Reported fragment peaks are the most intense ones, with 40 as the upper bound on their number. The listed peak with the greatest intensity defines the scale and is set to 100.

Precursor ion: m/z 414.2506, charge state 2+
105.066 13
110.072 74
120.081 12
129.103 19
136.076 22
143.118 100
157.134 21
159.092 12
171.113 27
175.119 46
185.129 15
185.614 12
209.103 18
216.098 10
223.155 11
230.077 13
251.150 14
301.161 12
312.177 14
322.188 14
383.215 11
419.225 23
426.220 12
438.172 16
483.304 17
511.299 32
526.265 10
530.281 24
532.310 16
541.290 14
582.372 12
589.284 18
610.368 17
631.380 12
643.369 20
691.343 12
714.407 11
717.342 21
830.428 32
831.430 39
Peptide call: LALFAHR (0.99)
PTMs: none | Precursor error: +6.4 ppm | Bonds covered: 6 of 6 | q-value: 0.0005 | Protein: Vacuolar protein sorting-associated protein 35 (VPS35, Q96QK1) | Measured neutral mass: 826.487 Da | Stretches of unproven order: none
Matched peaks:
ion	m/z
imm H	110.072
imm F	120.081
a2	157.134
y1	175.119
b2	185.129
y2	312.177
y5++	322.188
y3	383.215
y4	530.281
y5	643.369
y6	714.407
Probable second peptide in the scan: VAVNDAHLLQYNHR, charge 4, m/z 413.22; its peaks: b2 171.113, y3 426.220, y4 589.284, y5 717.342, y6 830.428

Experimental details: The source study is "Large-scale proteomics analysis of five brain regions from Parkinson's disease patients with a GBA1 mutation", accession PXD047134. Organism: Homo sapiens. Sample conditions: material: brain tissue; clinical group: idiopathic Parkinson's disease. The digestion used trypsin. Fragmentation by HCD; spectra measured on Q Exactive HF.